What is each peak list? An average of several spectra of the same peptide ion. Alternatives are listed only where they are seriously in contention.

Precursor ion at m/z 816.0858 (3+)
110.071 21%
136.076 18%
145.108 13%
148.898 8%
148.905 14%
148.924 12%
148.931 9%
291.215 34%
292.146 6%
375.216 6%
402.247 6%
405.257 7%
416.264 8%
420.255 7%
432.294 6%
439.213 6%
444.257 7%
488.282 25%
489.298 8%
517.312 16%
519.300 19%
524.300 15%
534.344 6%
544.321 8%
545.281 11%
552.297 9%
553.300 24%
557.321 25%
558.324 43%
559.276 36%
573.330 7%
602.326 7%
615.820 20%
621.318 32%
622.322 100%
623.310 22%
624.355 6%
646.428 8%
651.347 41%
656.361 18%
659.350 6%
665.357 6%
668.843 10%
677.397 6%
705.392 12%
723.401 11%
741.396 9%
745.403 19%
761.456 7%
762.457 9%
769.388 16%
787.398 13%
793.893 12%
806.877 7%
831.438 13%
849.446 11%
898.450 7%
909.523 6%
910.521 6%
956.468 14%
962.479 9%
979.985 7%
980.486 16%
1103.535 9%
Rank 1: [+144.1021]-ITEYPTMHLIFGNEHNNK[+144.1021], 0.99
Modifications: an iTRAQ 4-plex tag on the N-terminus and an iTRAQ 4-plex tag on K18
Elemental formula: C104[13C]6H168N28[15N]2O31S
Calculated monoisotopic mass: 2445.2354 Da
Share of listed intensity explained: 36%
Bonds covered: 12 of 17
Order taken from the database: I1-E3, P5-T6, G12-E14
Peak labels:
imm. H 110.07
imm. Y 136.08
intact tag 145.11
y1 291.22
y2 405.26
b3 488.28
y3 519.30
b8(2+) 559.28
b9(2+) 615.82
b4 651.35
y4 656.36
y10(2+) 665.36
b6 849.45
y14(2+) 898.45
y7 956.47
b7-18 962.48
y15(2+) 979.99
b7 980.49
y8 1103.54

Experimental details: Source organism: Plasmodium falciparum. MS2 fragmentation method: HCD.